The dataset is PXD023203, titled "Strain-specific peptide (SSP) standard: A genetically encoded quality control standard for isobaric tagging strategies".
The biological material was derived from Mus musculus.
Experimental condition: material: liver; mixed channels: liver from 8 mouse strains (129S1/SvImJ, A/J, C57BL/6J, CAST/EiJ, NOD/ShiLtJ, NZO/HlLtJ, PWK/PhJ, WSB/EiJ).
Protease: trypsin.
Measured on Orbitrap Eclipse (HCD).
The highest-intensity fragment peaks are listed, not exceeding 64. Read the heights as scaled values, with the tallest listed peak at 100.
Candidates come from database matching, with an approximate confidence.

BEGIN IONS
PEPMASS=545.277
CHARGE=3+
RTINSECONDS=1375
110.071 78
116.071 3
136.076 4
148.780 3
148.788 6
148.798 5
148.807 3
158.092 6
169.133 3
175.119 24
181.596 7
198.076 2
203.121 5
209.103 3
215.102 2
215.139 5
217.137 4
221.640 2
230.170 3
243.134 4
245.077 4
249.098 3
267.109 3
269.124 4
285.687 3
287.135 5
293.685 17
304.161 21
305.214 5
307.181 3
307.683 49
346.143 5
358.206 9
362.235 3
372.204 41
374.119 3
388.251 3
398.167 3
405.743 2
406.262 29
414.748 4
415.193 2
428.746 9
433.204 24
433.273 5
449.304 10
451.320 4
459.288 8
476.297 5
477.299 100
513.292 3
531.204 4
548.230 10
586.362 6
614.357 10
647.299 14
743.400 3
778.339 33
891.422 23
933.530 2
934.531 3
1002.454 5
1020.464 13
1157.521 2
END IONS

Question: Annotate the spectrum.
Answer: 110.07 immonium H, 158.09 y1-NH3, 175.12 y1, 209.10 AH internal, 215.10 VD internal, 215.14 EI-CO internal, 243.13 EI internal, 245.08 DE internal, 249.10 HE-H2O internal, 267.11 HE internal, 287.14 y2-NH3, 304.16 y2, 305.21 intact tag, 307.68 b3^2, 346.14 MVD internal, 372.20 b4^2, 374.12 DEE internal, 406.26 b1, 415.19 y3-H2O, 428.75 b5^2, 433.20 y3, 449.30 a2, 459.29 b2-H2O, 477.30 b2, 531.20 y4-NH3, 548.23 y4, 586.36 a3, 614.36 b3, 647.30 y5, 743.40 b4, 778.34 y6, 891.42 y7, 1002.45 y8-H2O, 1020.46 y8, 1157.52 y9

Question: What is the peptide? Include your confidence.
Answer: [+304.2071]-TAHEIMVDEER
Est. probability: 0.99

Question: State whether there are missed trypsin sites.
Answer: It has none.